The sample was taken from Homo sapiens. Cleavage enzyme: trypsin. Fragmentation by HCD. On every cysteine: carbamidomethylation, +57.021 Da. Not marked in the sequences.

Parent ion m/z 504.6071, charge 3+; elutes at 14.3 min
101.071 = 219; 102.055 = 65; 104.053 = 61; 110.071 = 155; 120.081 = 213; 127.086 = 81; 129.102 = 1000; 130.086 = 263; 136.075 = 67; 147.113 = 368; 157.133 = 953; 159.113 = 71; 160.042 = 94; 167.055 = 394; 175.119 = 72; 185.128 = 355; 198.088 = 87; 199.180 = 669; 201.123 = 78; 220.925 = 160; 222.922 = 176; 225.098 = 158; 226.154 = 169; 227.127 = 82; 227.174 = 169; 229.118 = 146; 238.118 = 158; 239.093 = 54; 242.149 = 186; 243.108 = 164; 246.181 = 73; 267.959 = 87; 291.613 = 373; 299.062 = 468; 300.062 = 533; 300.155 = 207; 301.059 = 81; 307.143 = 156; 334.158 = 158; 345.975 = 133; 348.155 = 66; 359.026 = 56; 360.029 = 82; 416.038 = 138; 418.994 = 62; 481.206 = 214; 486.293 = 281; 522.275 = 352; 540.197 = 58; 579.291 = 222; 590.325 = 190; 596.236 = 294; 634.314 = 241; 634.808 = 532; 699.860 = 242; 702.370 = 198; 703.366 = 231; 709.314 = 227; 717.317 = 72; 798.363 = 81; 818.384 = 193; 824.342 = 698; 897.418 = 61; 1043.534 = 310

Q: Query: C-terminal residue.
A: K (lysine).

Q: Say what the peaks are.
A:
147.113  y1 +K
246.181  y2 +V
703.366  y6
818.384  y7 +D
1043.534  y9 +PK
522.275  y9^2
579.291  y10^2 +N
699.860  y12^2 +LQ
227.174  b2 +LL
129.102  y1-H2O
130.086  y1-NH3
634.314  y11-H2O^2
634.808  y11-NH3^2
199.180  a2
101.071  Imm-Q
102.055  Imm-E

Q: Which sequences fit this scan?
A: LLQNPKDAEEQVK
Certainty: 99%

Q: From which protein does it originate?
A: Adenylate kinase 8 (AK8, Q96MA6), residues 418 to 430.